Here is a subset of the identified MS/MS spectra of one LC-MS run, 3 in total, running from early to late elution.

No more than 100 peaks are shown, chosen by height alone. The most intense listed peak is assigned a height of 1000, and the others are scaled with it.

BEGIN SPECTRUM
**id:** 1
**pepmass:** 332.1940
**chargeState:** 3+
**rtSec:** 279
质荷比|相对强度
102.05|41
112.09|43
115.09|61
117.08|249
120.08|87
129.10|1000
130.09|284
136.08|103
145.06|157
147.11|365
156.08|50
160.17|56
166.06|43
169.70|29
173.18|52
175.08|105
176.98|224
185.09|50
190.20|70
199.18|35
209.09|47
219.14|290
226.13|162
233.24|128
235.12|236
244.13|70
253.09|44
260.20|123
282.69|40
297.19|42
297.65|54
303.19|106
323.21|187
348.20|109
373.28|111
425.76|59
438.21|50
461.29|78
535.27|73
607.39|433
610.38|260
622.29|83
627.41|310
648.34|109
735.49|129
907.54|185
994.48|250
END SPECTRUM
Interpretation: SGDKPHLLK
P(correct): 0.99
Calculated mass: 993.5607 Da
Peaks accounted for: 129.10 = y1-H2O; 145.06 = b2; 147.11 = y1; 260.20 = y2; 303.19 = y8^3; 348.20 = internal PHL; 373.28 = y3; 425.76 = y7^2; 461.29 = internal PHLL; 607.39 = y5; 622.29 = b6; 735.49 = y6; 907.54 = y8

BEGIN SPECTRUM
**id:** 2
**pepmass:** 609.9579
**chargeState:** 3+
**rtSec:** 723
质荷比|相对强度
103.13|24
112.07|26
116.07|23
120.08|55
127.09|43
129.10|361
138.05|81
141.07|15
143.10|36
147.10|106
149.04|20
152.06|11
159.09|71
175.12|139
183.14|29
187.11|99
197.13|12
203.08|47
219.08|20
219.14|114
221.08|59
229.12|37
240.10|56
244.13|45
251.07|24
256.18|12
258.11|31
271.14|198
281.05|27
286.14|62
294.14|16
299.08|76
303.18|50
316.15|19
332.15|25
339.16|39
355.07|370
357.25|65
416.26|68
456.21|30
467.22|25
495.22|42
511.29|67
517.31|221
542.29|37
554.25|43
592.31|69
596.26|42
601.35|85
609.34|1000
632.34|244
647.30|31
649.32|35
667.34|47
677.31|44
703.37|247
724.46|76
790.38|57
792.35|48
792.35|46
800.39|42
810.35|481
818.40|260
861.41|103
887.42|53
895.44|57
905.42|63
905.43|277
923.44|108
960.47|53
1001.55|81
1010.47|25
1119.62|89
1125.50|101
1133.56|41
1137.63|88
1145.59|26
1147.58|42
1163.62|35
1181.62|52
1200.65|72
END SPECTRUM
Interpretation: YGHHTVDLSDADTLQR
P(correct): 0.99
Calculated mass: 1826.8547 Da
Peaks accounted for: 175.12 = y1; 229.12 = internal DL; 303.18 = y2; 316.15 = internal TVD; 332.15 = internal GHH; 339.16 = b6-H2O^2; 416.26 = y3; 467.22 = a4; 495.22 = b4; 517.31 = y4; 554.25 = b10-H2O^2; 596.26 = b5; 632.34 = y5; 667.34 = y12^2; 677.31 = b6-H2O; 703.37 = y6; 792.35 = b7-H2O; 800.39 = y7-H2O; 810.35 = b7; 818.40 = y7; 887.42 = y8-H2O; 895.44 = a8; 905.43 = y8; 923.44 = b8; 1010.47 = b9; 1125.50 = b10; 1133.56 = y10

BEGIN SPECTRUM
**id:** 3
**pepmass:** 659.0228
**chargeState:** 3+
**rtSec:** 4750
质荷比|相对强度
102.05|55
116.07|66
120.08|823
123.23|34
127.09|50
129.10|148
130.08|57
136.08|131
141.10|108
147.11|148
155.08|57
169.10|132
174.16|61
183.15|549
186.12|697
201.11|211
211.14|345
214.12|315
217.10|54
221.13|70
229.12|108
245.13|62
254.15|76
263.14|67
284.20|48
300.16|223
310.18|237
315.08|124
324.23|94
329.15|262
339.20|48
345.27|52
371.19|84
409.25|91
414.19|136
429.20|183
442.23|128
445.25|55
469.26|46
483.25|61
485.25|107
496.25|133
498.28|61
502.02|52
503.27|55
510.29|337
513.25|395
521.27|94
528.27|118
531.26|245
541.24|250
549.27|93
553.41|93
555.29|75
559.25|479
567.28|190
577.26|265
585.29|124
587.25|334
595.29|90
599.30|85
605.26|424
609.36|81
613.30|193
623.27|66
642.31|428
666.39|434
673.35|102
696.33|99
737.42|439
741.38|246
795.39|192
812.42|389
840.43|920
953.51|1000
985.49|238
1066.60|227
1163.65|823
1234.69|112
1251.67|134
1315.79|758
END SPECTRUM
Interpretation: NVDLAEVAPILCAGVTVYK
P(correct): 0.99
Calculated mass: 1974.0496 Da
Peaks accounted for: 102.05 = imm(E); 129.10 = y1-H2O; 136.08 = imm(Y); 141.10 = internal AP-CO; 147.11 = y1; 169.10 = internal AP; 183.15 = internal PI-CO; 186.12 = a2; 211.14 = internal PI; 214.12 = b2; 217.10 = internal LC; 229.12 = internal DL; 263.14 = internal VY; 300.16 = internal DLA; 310.18 = y2; 324.23 = internal PIL; 329.15 = b3; 371.19 = internal AEVA; 409.25 = y3; 429.20 = internal DLAE; 442.23 = b4; 498.28 = internal PILCA; 510.29 = y4; 609.36 = y5; 642.31 = b6; 666.39 = y6; 737.42 = y7; 741.38 = b7; 795.39 = b8-NH3; 812.42 = b8; 840.43 = y8; 953.51 = y9; 1066.60 = y10; 1163.65 = y11; 1234.69 = y12

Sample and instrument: Proteolytic enzyme: trypsin.